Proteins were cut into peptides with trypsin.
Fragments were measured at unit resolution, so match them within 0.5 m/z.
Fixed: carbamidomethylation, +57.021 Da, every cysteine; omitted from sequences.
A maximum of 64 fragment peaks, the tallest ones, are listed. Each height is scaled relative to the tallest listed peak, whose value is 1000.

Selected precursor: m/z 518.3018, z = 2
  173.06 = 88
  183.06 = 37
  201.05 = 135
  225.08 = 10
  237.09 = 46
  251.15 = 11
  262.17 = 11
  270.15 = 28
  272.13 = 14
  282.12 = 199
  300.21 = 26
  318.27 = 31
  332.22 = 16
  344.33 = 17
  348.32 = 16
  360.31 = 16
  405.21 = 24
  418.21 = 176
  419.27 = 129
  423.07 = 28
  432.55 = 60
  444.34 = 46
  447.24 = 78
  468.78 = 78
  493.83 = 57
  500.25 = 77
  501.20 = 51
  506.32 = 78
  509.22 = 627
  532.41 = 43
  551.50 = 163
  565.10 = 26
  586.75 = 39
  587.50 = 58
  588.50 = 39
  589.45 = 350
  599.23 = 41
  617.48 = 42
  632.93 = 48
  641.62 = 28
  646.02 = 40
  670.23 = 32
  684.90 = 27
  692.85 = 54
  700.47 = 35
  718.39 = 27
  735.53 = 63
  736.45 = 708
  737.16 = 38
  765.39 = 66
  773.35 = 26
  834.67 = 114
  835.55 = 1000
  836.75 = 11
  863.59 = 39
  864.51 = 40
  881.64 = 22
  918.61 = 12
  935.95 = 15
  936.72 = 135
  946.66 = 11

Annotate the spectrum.
ion	m/z
a2	173.06
b2-18	183.06
b2	201.05
b3-18	282.12
y2	318.27
y7^2	418.21
b4	447.24
prec-18^2	509.22
y4	532.41
y5	589.45
b6	617.48
b7-18	700.47
y6	736.45
y7	835.55
b8-18	863.59
b8	881.64
y8	936.72

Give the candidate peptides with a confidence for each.
1) VTVFGLTYK(+8), 99%

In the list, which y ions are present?
y2, y4, y5, y6, y7 and y8.

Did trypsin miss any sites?
There are none.